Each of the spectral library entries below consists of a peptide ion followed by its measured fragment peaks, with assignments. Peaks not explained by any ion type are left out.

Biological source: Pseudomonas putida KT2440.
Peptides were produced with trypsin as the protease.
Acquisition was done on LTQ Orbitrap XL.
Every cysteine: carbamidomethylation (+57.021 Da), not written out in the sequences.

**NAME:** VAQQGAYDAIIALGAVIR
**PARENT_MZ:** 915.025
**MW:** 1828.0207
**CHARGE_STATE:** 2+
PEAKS
{175.1188, 386} = y1
{185.1644, 353} = VI-28 internal
{213.1587, 411} = VI internal
{299.1694, 234} = b3
{515.3302, 393} = y5
{699.4594, 417} = y7
{812.5359, 532} = y8
{925.6099, 110} = y9
{996.6486, 242} = y10
{1111.6880, 531} = y11
{1130.5908, 390} = b11
{1274.7482, 1000} = y12
{1345.7667, 106} = y13
{1402.8003, 973} = y14
{1530.8363, 104} = y15
END
Confidence in the match: probable

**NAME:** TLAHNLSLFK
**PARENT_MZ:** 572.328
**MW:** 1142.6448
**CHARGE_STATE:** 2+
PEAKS
{84.0811, 234} = imm. K-17
{86.0967, 623} = imm. L/I
{110.0714, 292} = imm. H
{120.0806, 546} = imm. F
{129.1020, 495} = y1-18
{130.0858, 198} = y1-17
{147.1122, 513} = y1
{187.1435, 1000} = a2
{209.1026, 94} = AH internal
{215.1387, 397} = b2
{294.1800, 263} = y2
{429.7445, 351} = y7^2
{465.2644, 479} = y8^2
{721.4245, 240} = y6
{858.4764, 106} = y7
{929.5176, 347} = y8
END
Confidence in the match: secure